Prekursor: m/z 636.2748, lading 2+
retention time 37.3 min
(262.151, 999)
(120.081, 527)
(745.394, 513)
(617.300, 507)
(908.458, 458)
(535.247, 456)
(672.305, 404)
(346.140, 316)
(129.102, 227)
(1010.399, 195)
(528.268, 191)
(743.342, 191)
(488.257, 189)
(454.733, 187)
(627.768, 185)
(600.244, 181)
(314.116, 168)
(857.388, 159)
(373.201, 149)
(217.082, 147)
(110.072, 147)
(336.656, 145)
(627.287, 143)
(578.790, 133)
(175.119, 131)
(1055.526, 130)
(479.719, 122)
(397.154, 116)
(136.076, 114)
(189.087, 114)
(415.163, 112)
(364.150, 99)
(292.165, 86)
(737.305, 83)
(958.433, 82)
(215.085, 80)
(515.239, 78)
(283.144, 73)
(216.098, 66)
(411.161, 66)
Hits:
1. C(+39.99)VATNAHGTDSR (75%)
Peaks accounted for:
| m/z | ion |
|---|---|
| 175.119 | y1 +R |
| 262.151 | y2 +S |
| 535.247 | y5 +GTD |
| 672.305 | y6 +H |
| 336.656 | y6²⁺ |
| 743.342 | y7 +A |
| 857.388 | y8 +N |
| 958.433 | y9 +T |
| 479.719 | y9²⁺ |
| 515.239 | y10²⁺ +A |
| 314.116 | b3 +C(+39.99)VA |
| 415.163 | b4 +T |
| 600.244 | b6 +NA |
| 737.305 | b7 +H |
| 1010.399 | b10 +GTD |
| 397.154 | b4-H2O |
| 215.085 | a2 |
| 627.768 | parent-NH3²⁺ |
| 189.087 | internal TD-CO |
| 216.098 | internal TN |
| 217.082 | internal TD |
| 411.161 | internal HGTD |
| 110.072 | immonium H |

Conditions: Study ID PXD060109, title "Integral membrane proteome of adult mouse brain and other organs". The sample was taken from Mus musculus. Sample details: genotype: wild type; material: forebrain; extract: integral membrane fraction (carbonate-extracted); time: adult. The proteins underwent trypsin digestion.